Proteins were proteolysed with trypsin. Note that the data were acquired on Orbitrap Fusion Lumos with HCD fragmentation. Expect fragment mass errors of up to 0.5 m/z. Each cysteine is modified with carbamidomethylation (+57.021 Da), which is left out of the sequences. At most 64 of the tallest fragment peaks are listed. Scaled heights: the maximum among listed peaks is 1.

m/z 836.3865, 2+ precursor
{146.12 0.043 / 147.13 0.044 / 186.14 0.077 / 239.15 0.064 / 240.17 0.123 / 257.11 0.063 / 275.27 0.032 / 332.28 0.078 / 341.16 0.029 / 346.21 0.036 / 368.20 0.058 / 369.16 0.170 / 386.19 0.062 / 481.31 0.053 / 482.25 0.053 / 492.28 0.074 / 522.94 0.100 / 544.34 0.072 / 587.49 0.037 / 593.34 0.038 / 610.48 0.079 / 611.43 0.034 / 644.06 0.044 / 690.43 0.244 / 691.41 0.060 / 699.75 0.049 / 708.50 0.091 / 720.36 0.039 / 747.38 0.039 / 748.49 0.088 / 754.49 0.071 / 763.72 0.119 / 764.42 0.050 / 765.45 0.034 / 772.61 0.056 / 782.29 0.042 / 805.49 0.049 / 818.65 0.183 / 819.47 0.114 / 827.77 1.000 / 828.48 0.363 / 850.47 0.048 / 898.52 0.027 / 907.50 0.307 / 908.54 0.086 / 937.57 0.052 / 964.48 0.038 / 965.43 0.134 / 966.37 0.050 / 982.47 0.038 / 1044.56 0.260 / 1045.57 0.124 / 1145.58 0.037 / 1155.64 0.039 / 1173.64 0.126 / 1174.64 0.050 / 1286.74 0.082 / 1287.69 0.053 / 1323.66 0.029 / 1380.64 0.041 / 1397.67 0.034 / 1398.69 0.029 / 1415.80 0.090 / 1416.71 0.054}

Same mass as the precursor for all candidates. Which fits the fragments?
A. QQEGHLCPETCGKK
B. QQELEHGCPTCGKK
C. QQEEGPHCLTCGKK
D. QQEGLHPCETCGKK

QQELEHGCPTCGKK, listed as B. Match counts for b and y ions: 16 for A, 24 for B, 16 for C and 15 for D.

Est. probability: 99%
What each peak is: parent-H2O 2+ at 827.77; y8 at 907.50; y9 at 1044.56; y6 at 690.43; b3-NH3 at 369.16; b8-NH3 at 965.43; y10 at 1173.64; y9 iso1 at 1045.57; b2-NH3 at 240.17; y13-H2O 2+ or b13 2+ at 763.72; y9 2+ at 522.94; y12 2+ at 708.50; y12 at 1415.80; b6-NH3 at 748.49; y8 iso1 at 908.54; y11 at 1286.74; b5-H2O at 610.48; y3 at 332.28; y4 at 492.28; b2-H2O at 239.15; b2 at 257.11; b3 at 386.19; y6 iso1 at 691.41; b3-H2O at 368.20; y13 2+ at 772.61; y12 iso1 at 1416.71; b4-H2O at 481.31; y11 iso1 at 1287.69; y10 iso1 at 1174.64; b8-NH3 iso1 at 966.37; b7-NH3 at 805.49; y7 at 850.47; y1 at 147.13; y11 2+ at 644.06; b12-NH3 at 1380.64; b6-H2O at 747.38; y10-H2O at 1155.64; y5 at 593.34; b8-H2O at 964.48; b8 at 982.47; y10 2+ at 587.49; b6 at 765.45; y2 at 275.27; b11-NH3 at 1323.66